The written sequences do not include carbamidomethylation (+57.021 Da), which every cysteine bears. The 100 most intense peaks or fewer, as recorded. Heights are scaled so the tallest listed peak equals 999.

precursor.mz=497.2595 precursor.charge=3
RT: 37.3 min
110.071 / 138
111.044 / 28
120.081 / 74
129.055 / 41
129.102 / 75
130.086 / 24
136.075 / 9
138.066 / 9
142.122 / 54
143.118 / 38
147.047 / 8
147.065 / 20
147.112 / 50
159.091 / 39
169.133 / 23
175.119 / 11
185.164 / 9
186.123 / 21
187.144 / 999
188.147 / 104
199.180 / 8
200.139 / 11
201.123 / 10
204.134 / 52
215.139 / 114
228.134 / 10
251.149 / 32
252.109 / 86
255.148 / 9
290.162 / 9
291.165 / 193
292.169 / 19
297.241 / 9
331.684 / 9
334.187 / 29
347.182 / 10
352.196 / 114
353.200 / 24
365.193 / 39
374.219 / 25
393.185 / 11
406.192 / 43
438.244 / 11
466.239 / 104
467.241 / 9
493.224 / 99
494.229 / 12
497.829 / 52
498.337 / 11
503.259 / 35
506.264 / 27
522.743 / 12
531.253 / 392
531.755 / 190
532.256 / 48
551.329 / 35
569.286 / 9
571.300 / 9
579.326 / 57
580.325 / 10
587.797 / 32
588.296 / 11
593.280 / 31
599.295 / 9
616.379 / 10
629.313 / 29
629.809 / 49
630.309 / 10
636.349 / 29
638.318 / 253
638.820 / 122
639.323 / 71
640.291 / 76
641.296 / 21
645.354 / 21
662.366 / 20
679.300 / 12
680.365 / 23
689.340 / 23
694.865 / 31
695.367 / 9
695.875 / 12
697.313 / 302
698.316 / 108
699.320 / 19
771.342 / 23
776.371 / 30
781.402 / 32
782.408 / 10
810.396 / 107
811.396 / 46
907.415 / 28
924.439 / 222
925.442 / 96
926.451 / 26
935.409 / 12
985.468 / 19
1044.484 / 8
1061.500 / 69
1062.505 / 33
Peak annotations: y1 (147.11), y2 (204.13), y3 (291.17), y4 (406.19), y5 (493.22), y6 (640.29), y7 (697.31), y8 (810.40), y9 (924.44), y10 (1061.50), y10(2+) (531.25), y11(2+) (587.80), y12(2+) (638.32), y13(2+) (694.87), b2 (215.14), b6 (680.37), y1-18 (129.10), y1-17 (130.09), y2-18 (186.12), y7-18 (679.30), y9-17 (907.42), y10-17(2+) (522.74), y12-18(2+) (629.31), y12-17(2+) (629.81), b6-18 (662.37), b6-18(2+) (331.68), a2 (187.14), internal-NI-28 (200.14), internal-NI (228.13), internal-LH (251.15), internal-HN (252.11), internal-TLH-18 (334.19), internal-TLH (352.20), internal-LHN (365.19), internal-TLHN (466.24), imm. H (110.07), imm. F (120.08), a2 iso1 (188.15), y3 iso1 (292.17), internal-TLH iso1 (353.20), internal-TLHN iso1 (467.24), y5 iso1 (494.23), y10(2+) iso1 (531.76), y10(2+) iso2 (532.26), y11(2+) iso1 (588.30), y12-17(2+) iso1 (630.31), y12(2+) iso1 (638.82), y12(2+) iso2 (639.32), y6 iso1 (641.30), y13(2+) iso1 (695.37), y13(2+) iso2 (695.88), y7 iso1 (698.32), y7 iso2 (699.32), y8 iso1 (811.40), y9 iso1 (925.44), y9 iso2 (926.45), y10 iso1 (1062.51)
Best hit: TITLHNIGFSDSGK (prob. 0.99)
Chemical formula: C65H104N18O22
Precursor error: -0.4 ppm
Protein match: Nectin-3 (NECTIN3, Q9NQS3)
Position in protein: 132-145
Species: Homo sapiens
Neutral mass: 1488.757 Da

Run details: The sample comes from Homo sapiens. The method of fragmentation was HCD.